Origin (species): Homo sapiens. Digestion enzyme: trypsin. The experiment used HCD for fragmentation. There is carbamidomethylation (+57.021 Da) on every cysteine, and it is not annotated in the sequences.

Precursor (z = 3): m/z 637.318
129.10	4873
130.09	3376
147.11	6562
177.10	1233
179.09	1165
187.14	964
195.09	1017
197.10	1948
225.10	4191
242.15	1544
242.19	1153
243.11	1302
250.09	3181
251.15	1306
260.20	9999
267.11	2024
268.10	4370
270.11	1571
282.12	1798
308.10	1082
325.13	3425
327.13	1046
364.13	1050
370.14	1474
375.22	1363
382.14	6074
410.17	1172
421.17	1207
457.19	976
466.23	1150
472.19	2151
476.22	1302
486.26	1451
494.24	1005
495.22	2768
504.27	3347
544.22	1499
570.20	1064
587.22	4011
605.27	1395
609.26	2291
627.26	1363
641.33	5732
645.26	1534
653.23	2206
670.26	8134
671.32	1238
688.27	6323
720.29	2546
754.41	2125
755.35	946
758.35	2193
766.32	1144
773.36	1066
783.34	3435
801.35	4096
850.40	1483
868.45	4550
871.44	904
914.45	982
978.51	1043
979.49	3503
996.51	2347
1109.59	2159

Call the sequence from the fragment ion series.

The precursor at m/z 637.318 with charge 3+ has a neutral mass of 1908.932 Da.

Start at 19.018 (water plus a proton) and follow the y series from the C-terminus:
y1 147.11: +128.09 = K
y2 260.20: +113.09 = L/I
y3 375.22: +115.02 = D
y4 504.27: +129.05 = E
y5 641.33: +137.06 = H
y6 754.41: +113.08 = L/I
y7 868.45: +114.04 = N
y8 996.51: +128.06 = Q
y9 1109.59: +113.08 = L/I
Remainder from the last y ion to MH+: 800.35 = residues left unassigned

b ladder from the N-terminus, baseline proton = 1.007:
b 268.10: +267.09 = residues left unassigned
b 325.13: +57.03 = G
b 472.19: +147.06 = F
b 587.22: +115.03 = D
b 688.27: +101.05 = T
b 801.35: +113.08 = L/I
b 914.45: +113.10 = L/I

So far the sequence reads [267.09 Da]GFDTLLQNLHEDLK, with masses in place of the unread parts. Any L could be I.

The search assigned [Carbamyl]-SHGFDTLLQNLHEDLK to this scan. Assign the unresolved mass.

267.09: [Carbamyl]-SH, 267.097 by calculation
Its calculated mass is 1908.933 Da, and the precursor gives 1908.932.

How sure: very high, 99%
Peak labels: 147.11 -> y1 | 260.20 -> y2 | 375.22 -> y3 | 504.27 -> y4 | 641.33 -> y5 | 754.41 -> y6 | 868.45 -> y7 | 996.51 -> y8 | 1109.59 -> y9 | 268.10 -> b2 | 325.13 -> b3 | 472.19 -> b4 | 587.22 -> b5 | 688.27 -> b6 | 801.35 -> b7 | 914.45 -> b8 | 129.10 -> y1-H2O | 130.09 -> y1-NH3 | 242.19 -> y2-H2O | 486.26 -> y4-H2O | 979.49 -> y8-NH3 | 250.09 -> b2-H2O | 670.26 -> b6-H2O | 783.34 -> b7-H2O | 773.36 -> a7 | 195.09 -> int HG | 242.15 -> int LQ | 243.11 -> int QN | 251.15 -> int LH | 267.11 -> int HE | 364.13 -> int HED-H2O | 382.14 -> int HED | 421.17 -> int GFDT | 457.19 -> int HGFD | 494.24 -> int NLHE | 495.22 -> int LHED